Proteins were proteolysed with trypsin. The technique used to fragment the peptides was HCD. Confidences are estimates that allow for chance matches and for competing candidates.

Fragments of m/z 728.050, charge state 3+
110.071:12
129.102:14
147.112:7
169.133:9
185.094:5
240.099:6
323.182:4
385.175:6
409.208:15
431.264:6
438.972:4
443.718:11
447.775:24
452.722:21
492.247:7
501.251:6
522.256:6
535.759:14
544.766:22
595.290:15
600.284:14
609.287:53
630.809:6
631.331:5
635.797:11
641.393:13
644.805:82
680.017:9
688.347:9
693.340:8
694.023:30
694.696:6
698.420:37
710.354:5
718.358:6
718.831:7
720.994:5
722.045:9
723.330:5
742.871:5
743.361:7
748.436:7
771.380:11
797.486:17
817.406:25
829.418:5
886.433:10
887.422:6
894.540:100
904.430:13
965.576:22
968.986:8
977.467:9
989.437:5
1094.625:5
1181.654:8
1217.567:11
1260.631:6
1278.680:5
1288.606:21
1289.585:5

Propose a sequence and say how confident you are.
HRLTHGDSPSEAPVGPLGQVK - secure, 99%

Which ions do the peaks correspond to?
ion	m/z
y1	147.11
y4	431.26
y6	641.39
y7	698.42
y8	797.49
y9	894.54
y9 2+	447.78
y10	965.58
y11	1094.63
y12	1181.65
b5 2+	323.18
b7	817.41
b7 2+	409.21
b8	904.43
b8 2+	452.72
b9 2+	501.25
b10 2+	544.77
b11	1217.57
b11 2+	609.29
b12	1288.61
b12 2+	644.81
b13 2+	693.34
b14 2+	742.87
b15 2+	771.38
b19 2+	968.99
y1-H2O	129.10
y17-NH3 2+	829.42
b8-H2O	886.43
b8-NH3	887.42
b8-H2O 2+	443.72
b9-H2O 2+	492.25
b10-H2O 2+	535.76
b11-H2O 2+	600.28
b12-H2O 2+	635.80
parent-H2O 3+	722.05
internal-SP	185.09
internal-PSEA	385.18
immonium H	110.07

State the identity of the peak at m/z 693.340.
m/z 693.340 corresponds to b13 2+, i.e. the first 13 residues (HRLTHGDSPSEAP), charge 2+.

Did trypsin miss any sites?
The chain stayed uncut after R2, which makes 1.

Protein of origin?
Extended synaptotagmin-1 (Esyt1, Q3U7R1, Mus musculus), residues 944 to 964.